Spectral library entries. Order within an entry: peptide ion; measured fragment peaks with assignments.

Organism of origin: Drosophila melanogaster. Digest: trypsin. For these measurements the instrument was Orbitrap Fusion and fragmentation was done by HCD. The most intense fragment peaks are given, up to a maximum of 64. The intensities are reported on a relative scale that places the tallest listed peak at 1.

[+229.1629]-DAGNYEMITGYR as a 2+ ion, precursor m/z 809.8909
-----
136.0758 0.336 [imm(Y)],
158.0925 0.147 [y1-NH3],
175.1191 0.438 [y1],
186.1530 0.040,
188.1597 0.070,
193.0973 0.114 [internal GY-CO],
206.0925 0.055,
217.1370 0.040,
221.0921 0.053 [internal GY],
230.1703 0.371 [tag ion],
247.1968 0.034,
248.1808 0.053,
273.2124 0.208,
293.1132 0.074 [internal YE],
321.1557 0.159 [y2-NH3],
322.1397 0.040 [internal TGY],
338.1824 0.057 [y2],
345.1971 0.682 [b1],
375.6845 0.050,
378.1772 0.164 [y3-NH3],
388.2394 0.164 [a2],
395.2038 0.147 [y3],
416.2343 0.196 [b2],
424.1538 0.035 [internal YEM],
440.2059 0.060,
461.2145 0.041,
473.2559 0.144 [b3],
479.2250 0.186 [y4-NH3],
490.2826 0.056,
496.2516 0.159 [y4],
535.2150 0.041,
559.3041 0.098 [a4],
587.2991 0.528 [b4],
592.3093 0.036 [y5-NH3],
609.3359 0.096 [y5],
666.2559 0.035,
722.3679 0.190 [y6-H2O],
740.3769 0.351 [y6],
750.3627 0.367 [b5],
787.8776 0.080,
800.8861 0.099 [prec-H2O^2],
801.3826 0.129 [prec-NH3^2],
851.4105 0.167 [y7-H2O],
862.3781 0.049 [b6-NH3],
869.4198 0.108 [y7],
879.4056 1.000 [b6],
982.4512 0.090 [a7],
1010.4462 0.600 [b7],
1032.4829 0.109 [y8],
1095.5355 0.044 [a8],
1123.5305 0.131 [b8],
1129.4996 0.055 [y9-NH3],
1146.5260 0.056 [y9],
1203.5475 0.170 [y10],
1224.5784 0.038 [b9],
1274.5846 0.569 [y11],
1281.6002 0.041 [b10],
1389.6121 0.109,
1443.6281 0.046,
1444.6265 0.053,
1446.6348 0.043,
1460.6494 0.186,
1461.6495 0.365,
1463.6567 0.314
-----
Estimated probability: 99%

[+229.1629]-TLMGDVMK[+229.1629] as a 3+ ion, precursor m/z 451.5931
-----
120.0807 0.064,
155.1176 0.031,
169.0969 0.018,
173.0554 0.024 [internal GD],
173.1494 0.018,
175.1560 0.013,
176.1592 0.021,
184.0963 0.018,
187.1074 0.059,
188.1594 0.020,
203.1212 0.022,
226.1181 0.019,
230.1602 0.037,
230.1697 0.311 [tag ion],
248.1799 0.026,
287.1908 0.035,
303.2222 0.052 [a1],
304.0954 0.021 [internal MGD],
313.2065 0.015,
315.2586 0.026,
331.2170 0.259 [b1],
331.2535 0.027,
343.2532 0.069,
356.2122 0.012,
359.2483 0.018 [y1-NH3],
374.2226 0.025,
375.2716 0.013,
376.2747 0.807 [y1],
377.2379 0.036,
386.2589 0.018,
400.2750 0.021,
416.3061 0.072 [a2],
426.2902 0.041 [b2-H2O],
442.3217 0.013,
443.2979 0.016,
444.3007 0.528 [b2],
448.3103 0.018,
457.2588 0.025,
476.3056 0.092,
490.2878 0.014 [y2-NH3],
506.3124 0.023,
507.3149 0.851 [y2],
509.3115 0.015,
511.3432 0.023,
521.2579 0.039,
522.2610 0.041,
529.3517 0.024,
547.3463 0.038 [a3],
575.3412 0.197 [b3],
577.3352 0.019,
605.3320 0.015,
606.3833 0.076 [y3],
632.3623 0.155 [b4],
641.3350 0.022,
649.3891 0.028,
669.3301 0.018,
672.4274 0.026,
675.4042 0.087,
729.3784 0.015 [b5-H2O],
746.3868 0.021,
747.3892 1.000 [b5],
778.4311 0.022 [y5],
818.4618 0.018 [a6],
846.4578 0.034 [b6]
-----
Estimated probability: 99%